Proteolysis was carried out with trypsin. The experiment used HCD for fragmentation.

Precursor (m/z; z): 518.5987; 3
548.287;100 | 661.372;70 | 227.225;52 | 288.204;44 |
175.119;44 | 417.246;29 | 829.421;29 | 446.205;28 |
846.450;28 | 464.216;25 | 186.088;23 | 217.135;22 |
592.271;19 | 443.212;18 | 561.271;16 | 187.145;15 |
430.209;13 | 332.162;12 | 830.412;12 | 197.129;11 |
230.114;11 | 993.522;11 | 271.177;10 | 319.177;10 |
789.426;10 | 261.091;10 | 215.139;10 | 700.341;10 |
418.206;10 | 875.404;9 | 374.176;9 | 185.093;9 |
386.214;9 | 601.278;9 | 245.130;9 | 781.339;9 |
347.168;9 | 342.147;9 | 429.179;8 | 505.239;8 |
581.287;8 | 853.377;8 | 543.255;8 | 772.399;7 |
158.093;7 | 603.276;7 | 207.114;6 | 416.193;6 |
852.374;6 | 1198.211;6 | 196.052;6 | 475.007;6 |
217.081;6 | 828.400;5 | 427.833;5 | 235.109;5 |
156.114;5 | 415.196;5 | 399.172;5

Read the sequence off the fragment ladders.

Precursor: m/z 518.5987; charge: 3+; neutral mass: 1552.774 Da.

y-ion ladder, read starting at the C-terminus, from H2O plus a proton (19.018):
y1 175.119: +156.101 = R
y2 288.204: +113.085 = L/I
y3 417.246: +129.042 = E
y4 548.287: +131.041 = M
y5 661.372: +113.085 = L/I
y6 789.426: +128.054 = Q
y7 846.450: +57.024 = G
y8 993.522: +147.072 = F
The last y ion falls 560.26 short of MH+, which corresponds to an unassigned stretch

b-ion ladder, read starting at the N-terminus, from a single proton (1.007):
b2 230.114: +229.107 = possibly Q + T
b4 464.216: +234.102 = possibly A + Y, or F + S, or H + P
b5 561.271: +97.055 = P

From these steps alone: {229.107}{234.102}PFGQLMELR. Read L as L or I.

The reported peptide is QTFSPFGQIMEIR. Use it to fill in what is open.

229.107: QT, 229.106 by calculation
234.102: FS, 234.100 by calculation
Calculated mass 1552.771 Da; observed 1552.774 Da.

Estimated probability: 99%
Peak identities:
175.119: y1
288.204: y2
417.246: y3
548.287: y4
661.372: y5
789.426: y6
846.450: y7
993.522: y8
230.114: b2
464.216: b4
561.271: b5
158.093: y1-17
271.177: y2-17
772.399: y6-17
386.214: y6-18(2+)
829.421: y7-17
446.205: b4-18
543.255: b5-18
875.404: b8-18
185.093: internal SP
186.088: internal GQ
207.114: internal FS-28
217.135: internal PF-28
235.109: internal FS
245.130: internal PF
261.091: internal ME
332.162: internal FSP
374.176: internal IME
430.209: internal PFGQ